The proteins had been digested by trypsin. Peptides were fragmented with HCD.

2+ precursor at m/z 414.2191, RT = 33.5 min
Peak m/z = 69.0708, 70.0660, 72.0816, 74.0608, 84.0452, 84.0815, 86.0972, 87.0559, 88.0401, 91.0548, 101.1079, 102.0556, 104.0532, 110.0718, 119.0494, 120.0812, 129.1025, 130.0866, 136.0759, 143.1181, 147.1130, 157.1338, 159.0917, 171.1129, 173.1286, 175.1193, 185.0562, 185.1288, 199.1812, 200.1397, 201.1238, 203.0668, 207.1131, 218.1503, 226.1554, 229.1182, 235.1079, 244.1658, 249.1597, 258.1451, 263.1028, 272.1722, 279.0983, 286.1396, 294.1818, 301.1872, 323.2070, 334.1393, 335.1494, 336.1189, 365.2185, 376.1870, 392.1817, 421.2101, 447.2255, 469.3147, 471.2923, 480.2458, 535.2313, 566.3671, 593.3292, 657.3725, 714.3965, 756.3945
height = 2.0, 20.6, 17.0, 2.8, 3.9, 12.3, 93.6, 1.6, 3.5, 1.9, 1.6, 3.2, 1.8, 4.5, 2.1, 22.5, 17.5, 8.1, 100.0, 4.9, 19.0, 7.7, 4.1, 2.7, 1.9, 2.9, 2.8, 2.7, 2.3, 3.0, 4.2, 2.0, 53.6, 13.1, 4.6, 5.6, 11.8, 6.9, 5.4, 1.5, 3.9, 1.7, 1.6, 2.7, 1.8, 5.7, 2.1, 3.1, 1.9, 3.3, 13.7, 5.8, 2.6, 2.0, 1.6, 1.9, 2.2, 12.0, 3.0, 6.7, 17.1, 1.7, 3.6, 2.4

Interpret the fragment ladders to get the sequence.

The precursor at m/z 414.2191, charge 2+, has a neutral mass of 826.424 Da.

We read the y series from the C-terminus, starting from water plus a proton (19.018):
y1 147.1130: +128.0952 = K
y2 218.1503: +71.0373 = A
y3 365.2185: +147.0682 = F
y4 480.2458: +115.0273 = D
y5 593.3292: +113.0834 = L/I
y6 756.3945: +163.0653 = Y
End of the y ladder to MH+: 71.04 = A

Peptide: AYIDFAK | calculated mass: 826.423 Da. These steps cannot tell L from I.

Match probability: 99%
Marked peaks:
imm. K-NH3: 84.0815
imm. L/I: 86.0972
imm. D: 88.0401
imm. K: 101.1079
imm. F: 120.0812
y1-H2O: 129.1025
y1-NH3: 130.0866
imm. Y: 136.0759
y1: 147.1130
y2-H2O: 200.1397
y2-NH3: 201.1238
a2: 207.1131
y2: 218.1503
int. ID: 229.1182
b2: 235.1079
int. DF: 263.1028
int. DFA: 334.1393
y3: 365.2185
int. IDF: 376.1870
int. YID: 392.1817
int. IDFA: 447.2255
y4: 480.2458
y5: 593.3292
y6: 756.3945